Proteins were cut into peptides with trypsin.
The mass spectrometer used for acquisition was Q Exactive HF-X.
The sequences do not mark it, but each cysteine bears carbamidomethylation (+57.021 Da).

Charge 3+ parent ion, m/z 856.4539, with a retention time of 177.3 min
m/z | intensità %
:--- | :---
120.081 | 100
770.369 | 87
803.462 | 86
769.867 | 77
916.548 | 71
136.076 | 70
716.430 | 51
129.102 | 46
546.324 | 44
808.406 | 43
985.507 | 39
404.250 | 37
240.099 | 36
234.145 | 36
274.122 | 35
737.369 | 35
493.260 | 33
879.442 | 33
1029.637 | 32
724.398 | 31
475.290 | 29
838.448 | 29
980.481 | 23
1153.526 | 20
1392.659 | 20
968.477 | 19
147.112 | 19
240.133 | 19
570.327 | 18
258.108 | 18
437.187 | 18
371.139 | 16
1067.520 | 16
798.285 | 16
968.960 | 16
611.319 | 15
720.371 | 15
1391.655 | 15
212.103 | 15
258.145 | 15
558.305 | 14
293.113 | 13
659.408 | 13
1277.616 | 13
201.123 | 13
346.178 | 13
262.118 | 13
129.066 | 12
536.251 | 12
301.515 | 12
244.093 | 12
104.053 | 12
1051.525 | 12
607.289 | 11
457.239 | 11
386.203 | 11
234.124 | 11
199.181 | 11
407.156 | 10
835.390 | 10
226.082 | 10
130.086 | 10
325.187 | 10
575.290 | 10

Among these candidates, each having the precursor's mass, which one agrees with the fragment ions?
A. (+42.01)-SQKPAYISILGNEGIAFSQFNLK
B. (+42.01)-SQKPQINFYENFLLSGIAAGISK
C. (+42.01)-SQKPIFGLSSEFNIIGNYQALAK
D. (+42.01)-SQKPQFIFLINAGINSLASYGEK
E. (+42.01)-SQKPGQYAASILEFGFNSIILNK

B, sequence (+42.01)-SQKPQINFYENFLLSGIAAGISK. Matched b and y ions: 4 for A, 20 for B, 3 for C, 5 for D and 3 for E.

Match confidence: near certain, 99%
Labelled peaks: 120.081 [immonium F], 129.066 [internal-AG], 129.102 [y1-H2O+], 130.086 [y1-NH3+], 136.076 [immonium Y], 147.112 [y1+], 201.123 [internal-LS], 226.082 [internal-EN-H2O], 234.124 [internal-NF-CO], 234.145 [y2+], 240.099 [b2-H2O+], 240.133 [internal-LSG-H2O], 244.093 [internal-EN], 258.108 [b2+], 258.145 [internal-LSG], 262.118 [internal-NF], 293.113 [internal-YE], 386.203 [b3+], 404.250 [y4+], 407.156 [internal-YEN], 475.290 [y5+], 493.260 [b8++], 546.324 [y6+], 611.319 [b5+], 659.408 [y7+], 716.430 [y8+], 724.398 [b6+], 769.867 [b12++], 770.369 [b12++ 13C], 803.462 [y9+], 838.448 [b7+], 916.548 [y10+], 968.477 [b8-NH3+], 985.507 [b8+], 1029.637 [y11+], 1277.616 [b10+], 1391.655 [b11+], 1392.659 [b11+ 13C]